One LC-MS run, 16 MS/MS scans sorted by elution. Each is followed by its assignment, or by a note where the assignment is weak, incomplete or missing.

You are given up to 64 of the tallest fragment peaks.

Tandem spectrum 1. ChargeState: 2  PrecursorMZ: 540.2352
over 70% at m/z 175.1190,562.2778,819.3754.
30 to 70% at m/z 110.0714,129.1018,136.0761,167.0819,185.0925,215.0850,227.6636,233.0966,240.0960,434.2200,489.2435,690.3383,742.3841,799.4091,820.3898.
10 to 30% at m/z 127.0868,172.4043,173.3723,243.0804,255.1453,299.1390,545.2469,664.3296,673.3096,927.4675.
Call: EMEQQMQR (very likely)
Chemical formula: C41H70N14O16S2
Ion assignments: 175.1190 -> y(1), 434.2200 -> y(3), 562.2778 -> y(4), 690.3383 -> y(5), 819.3754 -> y(6), 545.2469 -> y(4)-NH3, 673.3096 -> y(5)-NH3, 243.0804 -> b(2)-H2O, 233.0966 -> a(2)

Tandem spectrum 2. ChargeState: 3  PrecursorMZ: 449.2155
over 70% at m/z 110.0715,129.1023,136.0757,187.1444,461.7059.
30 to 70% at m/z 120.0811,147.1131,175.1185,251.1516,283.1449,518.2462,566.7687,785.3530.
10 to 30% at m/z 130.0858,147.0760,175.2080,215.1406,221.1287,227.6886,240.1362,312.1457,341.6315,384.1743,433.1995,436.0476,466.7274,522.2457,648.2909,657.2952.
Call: unassigned

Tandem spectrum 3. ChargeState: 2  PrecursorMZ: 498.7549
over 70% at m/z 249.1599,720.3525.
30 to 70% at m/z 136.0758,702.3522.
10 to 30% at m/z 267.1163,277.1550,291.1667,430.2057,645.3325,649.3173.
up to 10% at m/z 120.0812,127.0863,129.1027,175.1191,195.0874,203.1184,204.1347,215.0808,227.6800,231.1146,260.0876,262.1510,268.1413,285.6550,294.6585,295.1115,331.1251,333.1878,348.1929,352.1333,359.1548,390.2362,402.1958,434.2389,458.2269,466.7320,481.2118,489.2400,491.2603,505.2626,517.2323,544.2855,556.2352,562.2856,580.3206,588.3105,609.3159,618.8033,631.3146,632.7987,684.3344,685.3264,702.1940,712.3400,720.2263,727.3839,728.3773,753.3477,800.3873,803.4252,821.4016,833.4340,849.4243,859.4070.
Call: YLASGDRSK (likely)
Ion assignments: 390.2362 -> y(3), 505.2626 -> y(4), 562.2856 -> y(5), 649.3173 -> y(6), 720.3525 -> y(7), 833.4340 -> y(8), 136.0758 -> immonium Y

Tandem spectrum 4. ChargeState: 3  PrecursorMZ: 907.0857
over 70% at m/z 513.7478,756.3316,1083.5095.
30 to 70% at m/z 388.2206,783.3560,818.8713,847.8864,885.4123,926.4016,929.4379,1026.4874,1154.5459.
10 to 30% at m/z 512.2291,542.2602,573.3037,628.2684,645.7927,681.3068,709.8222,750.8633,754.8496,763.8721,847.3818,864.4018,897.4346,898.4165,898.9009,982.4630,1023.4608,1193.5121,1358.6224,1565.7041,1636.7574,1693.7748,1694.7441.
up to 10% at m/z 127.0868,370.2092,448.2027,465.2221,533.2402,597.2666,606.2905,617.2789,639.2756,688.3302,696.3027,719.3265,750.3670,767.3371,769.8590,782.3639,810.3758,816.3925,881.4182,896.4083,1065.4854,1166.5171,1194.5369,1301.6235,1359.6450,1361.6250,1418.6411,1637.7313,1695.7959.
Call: no peptide assigned

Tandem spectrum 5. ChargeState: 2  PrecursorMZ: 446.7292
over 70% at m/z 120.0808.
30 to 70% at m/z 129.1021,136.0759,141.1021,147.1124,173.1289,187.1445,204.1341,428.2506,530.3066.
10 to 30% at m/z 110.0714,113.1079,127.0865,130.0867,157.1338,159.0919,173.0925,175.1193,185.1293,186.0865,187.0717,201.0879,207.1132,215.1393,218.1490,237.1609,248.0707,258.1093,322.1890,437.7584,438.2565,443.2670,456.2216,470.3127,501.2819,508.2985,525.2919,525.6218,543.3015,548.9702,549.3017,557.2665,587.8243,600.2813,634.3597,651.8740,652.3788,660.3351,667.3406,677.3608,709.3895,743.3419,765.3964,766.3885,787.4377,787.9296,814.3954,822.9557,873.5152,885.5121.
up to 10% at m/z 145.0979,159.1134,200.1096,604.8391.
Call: unassigned

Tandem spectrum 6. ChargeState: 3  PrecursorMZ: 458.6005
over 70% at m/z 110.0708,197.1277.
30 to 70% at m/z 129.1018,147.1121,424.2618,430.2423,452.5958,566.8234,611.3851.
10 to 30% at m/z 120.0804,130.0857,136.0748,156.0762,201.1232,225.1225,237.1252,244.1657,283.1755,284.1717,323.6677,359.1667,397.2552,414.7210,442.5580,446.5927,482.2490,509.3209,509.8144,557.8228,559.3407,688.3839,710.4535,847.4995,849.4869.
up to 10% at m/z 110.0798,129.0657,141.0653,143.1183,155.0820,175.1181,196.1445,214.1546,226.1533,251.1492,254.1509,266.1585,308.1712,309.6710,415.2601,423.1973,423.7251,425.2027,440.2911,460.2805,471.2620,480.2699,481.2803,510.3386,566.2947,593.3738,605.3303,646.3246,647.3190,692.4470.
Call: QLDGIHVTILHK (near certain)
Chemical formula: C62H104N18O17
Ion assignments: 147.1121 -> y(1), 284.1717 -> y(2), 397.2552 -> y(3), 510.3386 -> y(4), 611.3851 -> y(5), 710.4535 -> y(6), 847.4995 -> y(7), 424.2618 -> y(7)++, 566.8234 -> y(10)++, 129.1018 -> y(1)-H2O, 130.0857 -> y(1)-NH3, 266.1585 -> y(2)-H2O, 593.3738 -> y(5)-H2O, 692.4470 -> y(6)-H2O, 415.2601 -> y(7)-H2O++, 557.8228 -> y(10)-H2O++, 225.1225 -> b(2)-NH3, 646.3246 -> b(6)-H2O, 647.3190 -> b(6)-NH3, 323.6677 -> b(6)-H2O++, 423.7251 -> b(8)-H2O++, 480.2699 -> b(9)-H2O++, 605.3303 -> b(11)-H2O++, 214.1546 -> a(2), 452.5958 -> parent-H2O+++, 201.1232 -> internal-VT, 251.1492 -> internal-IH, 308.1712 -> internal-GIH, 423.1973 -> internal-DGIH, 110.0708 -> immonium H

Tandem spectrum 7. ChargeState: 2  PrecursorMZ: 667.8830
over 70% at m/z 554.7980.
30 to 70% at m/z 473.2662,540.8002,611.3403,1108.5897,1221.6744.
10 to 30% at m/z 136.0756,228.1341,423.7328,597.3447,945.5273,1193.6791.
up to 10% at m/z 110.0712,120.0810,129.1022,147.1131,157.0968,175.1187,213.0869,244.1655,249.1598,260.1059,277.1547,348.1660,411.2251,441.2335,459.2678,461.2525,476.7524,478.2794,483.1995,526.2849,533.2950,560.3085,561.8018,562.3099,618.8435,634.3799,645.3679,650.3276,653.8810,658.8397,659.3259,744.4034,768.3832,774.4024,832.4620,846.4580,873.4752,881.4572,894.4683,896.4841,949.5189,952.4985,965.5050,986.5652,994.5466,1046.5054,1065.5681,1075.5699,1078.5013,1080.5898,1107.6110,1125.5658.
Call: unknown

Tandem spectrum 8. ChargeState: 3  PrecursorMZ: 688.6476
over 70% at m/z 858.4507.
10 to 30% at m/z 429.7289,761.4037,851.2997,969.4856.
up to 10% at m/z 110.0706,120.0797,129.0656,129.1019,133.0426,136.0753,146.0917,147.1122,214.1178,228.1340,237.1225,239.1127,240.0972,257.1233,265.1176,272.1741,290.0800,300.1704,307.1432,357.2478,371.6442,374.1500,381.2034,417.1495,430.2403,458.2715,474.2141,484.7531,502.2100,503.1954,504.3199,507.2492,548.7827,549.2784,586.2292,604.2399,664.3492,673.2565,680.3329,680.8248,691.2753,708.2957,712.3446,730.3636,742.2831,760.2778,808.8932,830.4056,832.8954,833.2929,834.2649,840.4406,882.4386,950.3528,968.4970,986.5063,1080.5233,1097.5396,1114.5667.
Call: none found

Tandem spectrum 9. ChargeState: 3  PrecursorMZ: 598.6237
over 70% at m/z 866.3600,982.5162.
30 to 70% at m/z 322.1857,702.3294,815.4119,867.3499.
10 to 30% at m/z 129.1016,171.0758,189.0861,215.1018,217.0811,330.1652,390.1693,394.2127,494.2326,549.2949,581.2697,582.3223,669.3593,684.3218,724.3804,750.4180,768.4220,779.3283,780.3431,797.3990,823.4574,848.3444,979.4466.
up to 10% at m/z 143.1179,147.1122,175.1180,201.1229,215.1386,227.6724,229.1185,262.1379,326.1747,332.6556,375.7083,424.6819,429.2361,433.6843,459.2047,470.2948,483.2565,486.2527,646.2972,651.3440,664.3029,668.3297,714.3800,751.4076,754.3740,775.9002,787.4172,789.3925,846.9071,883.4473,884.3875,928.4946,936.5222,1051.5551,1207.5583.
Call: KSMFNEELDLPIDDK (likely)
Ion assignments: 147.1122 -> y(1), 262.1379 -> y(2), 189.0861 -> y(3)++, 815.4119 -> y(7), 928.4946 -> y(8), 494.2326 -> b(4), 866.3600 -> b(7), 433.6843 -> b(7)++, 979.4466 -> b(8), 1207.5583 -> b(10), 129.1016 -> y(1)-H2O, 797.3990 -> y(7)-H2O, 848.3444 -> b(7)-H2O, 424.6819 -> b(7)-H2O++

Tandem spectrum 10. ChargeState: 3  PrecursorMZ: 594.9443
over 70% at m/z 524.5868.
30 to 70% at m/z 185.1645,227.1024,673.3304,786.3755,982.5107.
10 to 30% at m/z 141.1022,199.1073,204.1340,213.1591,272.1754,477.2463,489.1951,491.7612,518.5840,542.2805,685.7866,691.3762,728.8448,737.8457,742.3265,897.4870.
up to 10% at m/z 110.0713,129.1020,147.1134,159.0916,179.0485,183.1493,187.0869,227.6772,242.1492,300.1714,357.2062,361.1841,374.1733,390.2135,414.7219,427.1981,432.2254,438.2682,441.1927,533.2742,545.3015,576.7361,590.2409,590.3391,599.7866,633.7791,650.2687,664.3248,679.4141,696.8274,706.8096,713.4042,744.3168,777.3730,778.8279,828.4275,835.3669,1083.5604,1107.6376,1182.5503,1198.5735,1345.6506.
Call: not identified
Some peaks fit a peptide that may have been co-isolated: VLPEFDTPGHTLSWGK/3 at m/z 595.31, with 147.1134 -> y(1), 204.1340 -> y(2), 213.1591 -> b(2), 390.2135 -> y(3), 477.2463 -> y(4), 691.3762 -> y(6), 982.5107 -> y(9), 1083.5604 -> y(10), 1345.6506 -> y(12)

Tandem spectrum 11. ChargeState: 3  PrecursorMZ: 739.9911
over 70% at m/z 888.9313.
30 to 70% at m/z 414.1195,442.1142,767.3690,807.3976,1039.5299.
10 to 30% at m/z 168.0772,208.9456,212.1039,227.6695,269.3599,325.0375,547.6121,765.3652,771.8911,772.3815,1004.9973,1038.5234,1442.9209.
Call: no confident match

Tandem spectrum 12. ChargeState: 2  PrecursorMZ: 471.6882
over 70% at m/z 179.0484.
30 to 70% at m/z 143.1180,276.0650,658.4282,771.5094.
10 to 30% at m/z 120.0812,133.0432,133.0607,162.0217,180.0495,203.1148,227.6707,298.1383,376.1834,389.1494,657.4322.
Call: unassigned

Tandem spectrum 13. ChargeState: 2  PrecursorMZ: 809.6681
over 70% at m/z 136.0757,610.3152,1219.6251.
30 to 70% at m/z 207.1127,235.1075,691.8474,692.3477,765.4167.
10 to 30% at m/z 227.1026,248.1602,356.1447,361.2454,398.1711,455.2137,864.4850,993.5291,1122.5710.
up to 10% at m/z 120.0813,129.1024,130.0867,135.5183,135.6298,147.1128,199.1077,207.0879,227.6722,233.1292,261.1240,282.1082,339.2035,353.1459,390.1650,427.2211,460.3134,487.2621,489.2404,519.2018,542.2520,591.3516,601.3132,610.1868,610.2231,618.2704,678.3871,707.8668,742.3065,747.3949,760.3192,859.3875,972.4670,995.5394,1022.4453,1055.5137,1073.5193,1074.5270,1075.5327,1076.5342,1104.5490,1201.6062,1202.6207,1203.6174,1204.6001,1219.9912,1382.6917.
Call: unidentified
Some peaks fit a peptide that may have been co-isolated: SFYPEEVSSMVLTK/2 at m/z 808.90, with 147.1128 -> y(1), 235.1075 -> b(2), 248.1602 -> y(2), 361.2454 -> y(3), 398.1711 -> b(3), 460.3134 -> y(4), 591.3516 -> y(5), 678.3871 -> y(6), 765.4167 -> y(7), 864.4850 -> y(8), 993.5291 -> y(9), 1122.5710 -> y(10), 1219.6251 -> y(11), 1382.6917 -> y(12)

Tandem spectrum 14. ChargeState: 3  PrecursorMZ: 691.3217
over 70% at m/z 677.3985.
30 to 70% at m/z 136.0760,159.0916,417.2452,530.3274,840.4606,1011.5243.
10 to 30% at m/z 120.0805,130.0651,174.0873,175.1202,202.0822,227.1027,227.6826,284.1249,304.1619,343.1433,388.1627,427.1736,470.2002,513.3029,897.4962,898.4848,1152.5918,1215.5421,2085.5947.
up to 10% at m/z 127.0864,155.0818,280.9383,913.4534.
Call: no confident match

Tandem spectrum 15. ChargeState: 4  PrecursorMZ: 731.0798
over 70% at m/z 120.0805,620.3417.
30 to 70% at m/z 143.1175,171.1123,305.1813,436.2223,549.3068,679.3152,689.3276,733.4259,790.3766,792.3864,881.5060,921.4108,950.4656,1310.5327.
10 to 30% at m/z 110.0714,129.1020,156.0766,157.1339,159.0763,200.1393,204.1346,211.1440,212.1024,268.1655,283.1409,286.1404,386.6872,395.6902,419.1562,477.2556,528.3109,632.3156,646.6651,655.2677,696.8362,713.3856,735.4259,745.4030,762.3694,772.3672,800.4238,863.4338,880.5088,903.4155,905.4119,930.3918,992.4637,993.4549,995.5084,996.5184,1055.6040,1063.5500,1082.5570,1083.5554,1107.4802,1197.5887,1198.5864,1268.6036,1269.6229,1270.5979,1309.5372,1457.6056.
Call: none found
Some peaks fit a peptide that may have been co-isolated: KADC[+57.0215]TITMADSDFLALMTGK/3 at m/z 730.35, with 200.1393 -> b(2), 204.1346 -> y(2), 305.1813 -> y(3), 436.2223 -> y(4), 549.3068 -> y(5), 620.3417 -> y(6), 689.3276 -> b(6), 733.4259 -> y(7), 790.3766 -> b(7), 921.4108 -> b(8), 1082.5570 -> y(10), 1107.4802 -> b(10), 1197.5887 -> y(11), 1309.5372 -> b(12)

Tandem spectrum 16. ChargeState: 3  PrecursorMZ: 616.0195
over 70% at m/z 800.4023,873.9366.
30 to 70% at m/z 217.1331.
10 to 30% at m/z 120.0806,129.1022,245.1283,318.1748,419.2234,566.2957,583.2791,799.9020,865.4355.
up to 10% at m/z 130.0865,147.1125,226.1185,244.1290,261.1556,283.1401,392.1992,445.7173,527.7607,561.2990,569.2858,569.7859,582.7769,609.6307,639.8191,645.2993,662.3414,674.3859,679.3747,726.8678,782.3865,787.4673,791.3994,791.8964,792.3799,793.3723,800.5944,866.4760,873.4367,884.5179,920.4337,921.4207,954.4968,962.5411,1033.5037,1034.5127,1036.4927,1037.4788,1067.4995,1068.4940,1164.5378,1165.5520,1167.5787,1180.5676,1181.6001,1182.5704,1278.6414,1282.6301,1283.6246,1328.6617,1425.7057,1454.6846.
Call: unassigned

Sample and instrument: The sample was prepared from Homo sapiens. Proteomic analysis of colon biopsy tissue from ulcerative colitis patients, comparing responders and non-responders to infliximab, and severe versus mild disease without infliximab history. The aim is to identify candidate drug targets and predictors of non-response to infliximab. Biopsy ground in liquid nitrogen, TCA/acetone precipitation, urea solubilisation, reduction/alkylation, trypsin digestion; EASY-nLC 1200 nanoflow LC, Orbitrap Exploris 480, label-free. The sample: material: colon biopsy tissue; clinical group: severe ulcerative colitis; treatment: none (no infliximab history). The proteins underwent trypsin digestion. Mass spectrometer: Orbitrap Exploris 480. Fragmentation method: HCD.